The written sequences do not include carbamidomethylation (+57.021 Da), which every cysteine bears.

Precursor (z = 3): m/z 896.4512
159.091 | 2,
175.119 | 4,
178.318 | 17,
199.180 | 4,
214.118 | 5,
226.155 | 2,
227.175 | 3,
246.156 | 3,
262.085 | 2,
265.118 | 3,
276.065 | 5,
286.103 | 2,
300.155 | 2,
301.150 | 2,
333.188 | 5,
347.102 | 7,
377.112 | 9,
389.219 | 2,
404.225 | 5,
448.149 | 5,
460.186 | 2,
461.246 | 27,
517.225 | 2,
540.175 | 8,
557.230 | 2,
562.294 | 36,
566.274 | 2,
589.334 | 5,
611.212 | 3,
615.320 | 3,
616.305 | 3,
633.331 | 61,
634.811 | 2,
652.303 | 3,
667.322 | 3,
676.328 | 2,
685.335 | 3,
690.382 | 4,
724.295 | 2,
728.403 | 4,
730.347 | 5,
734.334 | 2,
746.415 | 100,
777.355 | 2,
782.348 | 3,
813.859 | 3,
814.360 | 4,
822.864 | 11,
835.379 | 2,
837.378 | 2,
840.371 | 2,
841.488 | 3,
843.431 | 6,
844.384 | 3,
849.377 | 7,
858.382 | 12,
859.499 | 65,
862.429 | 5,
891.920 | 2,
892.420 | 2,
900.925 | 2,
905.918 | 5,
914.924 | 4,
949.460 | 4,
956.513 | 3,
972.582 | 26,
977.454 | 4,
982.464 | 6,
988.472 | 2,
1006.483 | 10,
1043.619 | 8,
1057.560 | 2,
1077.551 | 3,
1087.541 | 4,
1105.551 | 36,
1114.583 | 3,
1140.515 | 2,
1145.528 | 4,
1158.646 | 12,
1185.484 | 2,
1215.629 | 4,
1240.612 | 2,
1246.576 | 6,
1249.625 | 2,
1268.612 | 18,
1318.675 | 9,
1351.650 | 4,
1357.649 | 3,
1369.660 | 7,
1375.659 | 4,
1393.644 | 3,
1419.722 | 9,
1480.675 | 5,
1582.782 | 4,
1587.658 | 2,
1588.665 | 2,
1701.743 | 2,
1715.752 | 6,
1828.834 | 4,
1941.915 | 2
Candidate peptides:
* KPYSLTGDSGVYTCDALIIATGASAR (confidence 0.99)
Modified residues: only the fixed ones | Theoretical neutral mass: 2686.3272 Da | Precursor error: +1.7 ppm | Matched intensity: 82% | Backbone bonds with an ion: 22 of 25
Peak assignments: y1 (175.12), internal-LI-CO (199.18), b2 (226.16), internal-LI (227.18), y2 (246.16), internal-TC (262.09), internal-YT (265.12), internal-CD (276.07), internal-DAL (300.16), internal-ATGA (301.15), y3 (333.19), internal-CDA (347.10), internal-TCD (377.11), b3 (389.22), y4 (404.23), internal-TCDA (448.15), internal-CDAL (460.19), y5 (461.25), internal-YTCD (540.18), y6 (562.29), b5 (589.33), y7-H2O (615.32), y7-NH3 (616.31), y7 (633.33), b12²⁺ (634.81), b13-H2O²⁺ (676.33), b13²⁺ (685.34), b6 (690.38), y8-H2O (728.40), y8 (746.42), b15-H2O²⁺ (813.86), b15-H2O²⁺ M+1 (814.36), b15²⁺ (822.86), y9-H2O (841.49), b16-H2O²⁺ (849.38), b16²⁺ (858.38), y9 (859.50), b8 (862.43), b17-H2O²⁺ (905.92), b17²⁺ (914.92), b9 (949.46), y10 (972.58), b10-H2O (988.47), b10 (1006.48), y11 (1043.62), a11 (1077.55), b11-H2O (1087.54), b11 (1105.55), y12 (1158.65), a12 (1240.61), b12 (1268.61), y13 (1318.68), b13-H2O (1351.65), b13 (1369.66), y14 (1419.72), y15 (1582.78), b16 (1715.75), b17 (1828.83), b18 (1941.92)

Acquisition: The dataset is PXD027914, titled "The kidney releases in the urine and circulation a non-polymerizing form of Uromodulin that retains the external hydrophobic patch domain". The digestion used trypsin. Fragment ions were generated by HCD.